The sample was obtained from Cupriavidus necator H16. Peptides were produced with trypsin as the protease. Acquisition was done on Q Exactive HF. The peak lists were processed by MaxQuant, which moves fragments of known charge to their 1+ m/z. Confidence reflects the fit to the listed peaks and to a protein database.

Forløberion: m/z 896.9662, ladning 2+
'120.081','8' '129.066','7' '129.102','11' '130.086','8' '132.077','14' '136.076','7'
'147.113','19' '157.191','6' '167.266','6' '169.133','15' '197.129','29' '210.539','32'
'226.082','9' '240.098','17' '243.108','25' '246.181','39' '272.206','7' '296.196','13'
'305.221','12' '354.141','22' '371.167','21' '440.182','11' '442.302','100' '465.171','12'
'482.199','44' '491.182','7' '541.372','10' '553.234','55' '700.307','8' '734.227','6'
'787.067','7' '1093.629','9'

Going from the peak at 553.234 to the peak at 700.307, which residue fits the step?
The gap comes to 147.073. The residue that fits is phenylalanine (F), residue mass 147.068.

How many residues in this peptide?
15 residues.

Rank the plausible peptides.
[Gln->pyro-Glu]-QQNQAFYEFLVPVVK (99%)

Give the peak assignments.
442.302 y4+ | 553.234 b5+ | 482.199 b4+ | 246.181 y2+ | 197.129 VP internal | 243.108 QN internal | 354.141 b3+ | 371.167 QNQ internal | 147.113 y1+ | 240.098 b2+ | 169.133 VP-CO internal | 296.196 VPV internal | 465.171 b4-NH3+ | 440.182 FYE internal | 129.102 y1-H2O+ | 541.372 y5+ | 1093.629 y9+ | 700.307 b6+ | 130.086 y1-NH3+ | 120.081 imm(F) | 136.076 imm(Y)

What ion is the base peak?
Peak m/z 442.302 -> y4+: the last 4 residues (PVVK), charge 1+.

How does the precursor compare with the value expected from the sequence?
Theory gives m/z 896.9671; the error is then -1.0 ppm.

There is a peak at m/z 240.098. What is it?
At m/z 240.098: b2+, corresponding to the first 2 residues (QQ), charge 1+.